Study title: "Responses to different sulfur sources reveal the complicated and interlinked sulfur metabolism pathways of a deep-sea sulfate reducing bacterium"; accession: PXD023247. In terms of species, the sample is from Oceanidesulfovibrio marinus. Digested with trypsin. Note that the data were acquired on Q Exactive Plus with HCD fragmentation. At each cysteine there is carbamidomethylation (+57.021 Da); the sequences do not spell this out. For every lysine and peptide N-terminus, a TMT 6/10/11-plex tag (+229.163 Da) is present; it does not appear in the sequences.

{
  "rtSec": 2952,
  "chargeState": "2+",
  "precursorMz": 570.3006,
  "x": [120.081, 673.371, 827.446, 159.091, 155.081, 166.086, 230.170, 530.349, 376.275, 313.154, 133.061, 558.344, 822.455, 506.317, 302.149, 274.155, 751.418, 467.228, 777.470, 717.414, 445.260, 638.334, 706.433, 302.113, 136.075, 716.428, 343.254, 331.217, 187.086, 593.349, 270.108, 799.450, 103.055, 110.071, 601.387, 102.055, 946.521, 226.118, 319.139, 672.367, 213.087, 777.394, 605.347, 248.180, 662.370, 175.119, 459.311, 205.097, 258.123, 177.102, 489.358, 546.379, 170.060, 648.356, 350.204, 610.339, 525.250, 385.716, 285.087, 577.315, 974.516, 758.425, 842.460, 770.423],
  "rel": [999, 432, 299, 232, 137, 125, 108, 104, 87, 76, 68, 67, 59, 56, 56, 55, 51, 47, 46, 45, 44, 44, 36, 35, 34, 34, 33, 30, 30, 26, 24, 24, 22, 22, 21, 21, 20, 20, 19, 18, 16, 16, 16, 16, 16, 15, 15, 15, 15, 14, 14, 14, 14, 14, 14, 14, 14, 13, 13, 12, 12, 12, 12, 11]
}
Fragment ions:
166.086: y1
313.154: y2
467.228: y4
331.217: b1
445.260: b3
558.344: b4
673.371: b5
770.423: b6
827.446: b7
974.516: b8
530.349: a4
799.450: a7
946.521: a8
155.081: PG internal
177.102: GF-CO internal
205.097: GF internal
213.087: DP internal
270.108: DPG internal
302.149: PGF internal
120.081: immonium F
230.170: whole tag
Sequence: TGGIDPGFF
Match probability: 99%
PTMs: only the fixed ones
Formula: C51[13C]4H79N10[15N]O15
Calculated mass: 1138.5862 Da
Measured neutral mass: 1138.587 Da
Termini: one end was not made by the enzyme
Stretches of unproven order: none